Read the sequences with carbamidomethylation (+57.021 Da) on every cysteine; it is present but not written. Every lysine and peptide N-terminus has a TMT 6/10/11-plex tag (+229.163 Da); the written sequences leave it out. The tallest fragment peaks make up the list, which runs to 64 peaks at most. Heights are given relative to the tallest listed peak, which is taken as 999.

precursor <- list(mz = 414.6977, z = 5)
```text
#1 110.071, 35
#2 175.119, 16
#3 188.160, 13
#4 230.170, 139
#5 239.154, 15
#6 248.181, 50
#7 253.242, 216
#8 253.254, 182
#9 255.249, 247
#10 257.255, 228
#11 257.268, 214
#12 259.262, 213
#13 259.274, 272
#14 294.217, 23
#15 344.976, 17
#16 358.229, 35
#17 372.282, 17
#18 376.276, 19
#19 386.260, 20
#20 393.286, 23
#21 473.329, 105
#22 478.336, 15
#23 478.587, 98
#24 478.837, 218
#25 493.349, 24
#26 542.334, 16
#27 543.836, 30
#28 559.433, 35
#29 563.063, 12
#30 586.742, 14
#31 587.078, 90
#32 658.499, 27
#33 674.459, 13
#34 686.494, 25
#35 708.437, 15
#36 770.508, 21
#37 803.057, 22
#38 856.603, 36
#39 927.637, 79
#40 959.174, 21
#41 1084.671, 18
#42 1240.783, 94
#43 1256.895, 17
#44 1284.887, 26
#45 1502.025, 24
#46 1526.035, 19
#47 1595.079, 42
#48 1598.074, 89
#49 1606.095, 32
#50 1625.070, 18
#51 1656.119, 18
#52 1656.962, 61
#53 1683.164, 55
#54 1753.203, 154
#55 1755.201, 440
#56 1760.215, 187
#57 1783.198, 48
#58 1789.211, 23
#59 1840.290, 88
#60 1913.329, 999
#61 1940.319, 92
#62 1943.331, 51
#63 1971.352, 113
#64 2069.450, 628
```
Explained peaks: prec 2069.450 | tag ion 230.170 | y2 473.329 | y4 927.637 | a1 559.433 | a2 658.499 | y5 1284.887 | b2 686.494 | b3^2 393.286 | b1^2 294.217 | y1 376.276
Peptide: KVVKPKPK
Reliability: 90%
Modifications: only the fixed ones
Molecular formula: C84[13C]20H182N17[15N]5O19
Precursor error: +2.3 ppm
Matched intensity: 18%
Bond coverage: 6 of 7
From protein: H1.0 linker histone (A0A3Q2C803)
Location: 113-120
Species: Cyprinodon variegatus

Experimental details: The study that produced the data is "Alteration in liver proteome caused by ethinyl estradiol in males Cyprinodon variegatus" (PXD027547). The sample under study is from Cyprinodon variegatus. Experimental condition: run type: fraction series; material: liver; sex: male; TMT mix: 5 ethinyl estradiol 100 ng/L pools and 5 solvent control (DMSO) pools; time: 7 days exposure. Digestion enzyme: trypsin. The data come from LTQ Orbitrap Elite.